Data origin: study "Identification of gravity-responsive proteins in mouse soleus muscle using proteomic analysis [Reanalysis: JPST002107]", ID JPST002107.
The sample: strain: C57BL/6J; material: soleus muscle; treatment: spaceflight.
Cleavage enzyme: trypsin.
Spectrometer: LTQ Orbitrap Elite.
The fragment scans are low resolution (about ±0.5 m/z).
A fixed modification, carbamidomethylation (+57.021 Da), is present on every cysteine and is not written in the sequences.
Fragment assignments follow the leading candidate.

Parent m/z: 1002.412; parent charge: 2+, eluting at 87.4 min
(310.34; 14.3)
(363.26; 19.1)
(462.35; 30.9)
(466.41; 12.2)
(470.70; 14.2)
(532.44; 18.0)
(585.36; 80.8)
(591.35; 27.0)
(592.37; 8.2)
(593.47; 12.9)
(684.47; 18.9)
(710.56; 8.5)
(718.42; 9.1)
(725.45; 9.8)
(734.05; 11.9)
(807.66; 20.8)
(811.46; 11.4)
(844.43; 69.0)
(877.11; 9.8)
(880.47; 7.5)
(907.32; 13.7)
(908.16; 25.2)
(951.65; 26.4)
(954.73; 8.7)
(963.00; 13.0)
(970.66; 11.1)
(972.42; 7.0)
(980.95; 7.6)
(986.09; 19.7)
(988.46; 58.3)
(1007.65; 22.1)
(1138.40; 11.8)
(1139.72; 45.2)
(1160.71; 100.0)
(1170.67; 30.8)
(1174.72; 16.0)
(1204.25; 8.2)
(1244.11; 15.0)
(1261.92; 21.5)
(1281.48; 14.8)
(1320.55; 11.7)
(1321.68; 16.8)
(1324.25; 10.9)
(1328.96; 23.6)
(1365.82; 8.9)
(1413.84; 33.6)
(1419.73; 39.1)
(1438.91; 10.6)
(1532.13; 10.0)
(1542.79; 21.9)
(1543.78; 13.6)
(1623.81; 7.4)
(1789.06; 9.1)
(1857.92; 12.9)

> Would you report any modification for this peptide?
Yes; carbamylation on the N-terminus.

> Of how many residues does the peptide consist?
A total of 15 residues.

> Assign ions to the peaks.
310.34 [y2], 585.36 [y4], 684.47 [y5], 844.43 [y6], 1007.65 [y7], 1170.67 [y8], 1413.84 [y10], 1542.79 [y11], 363.26 [b3], 462.35 [b4], 591.35 [b5], 1160.71 [b9], 1320.55 [b10], 1419.73 [b11], 1857.92 [b14], 1623.81 [y12-H2O], 592.37 [b5 isotope], 1543.78 [y11 isotope]

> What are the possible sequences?
[+43.0058]-FTAVEDQYYCVDCYK - probable

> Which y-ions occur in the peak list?
y2, y4, y5, y6, y7, y8, y10 and y11.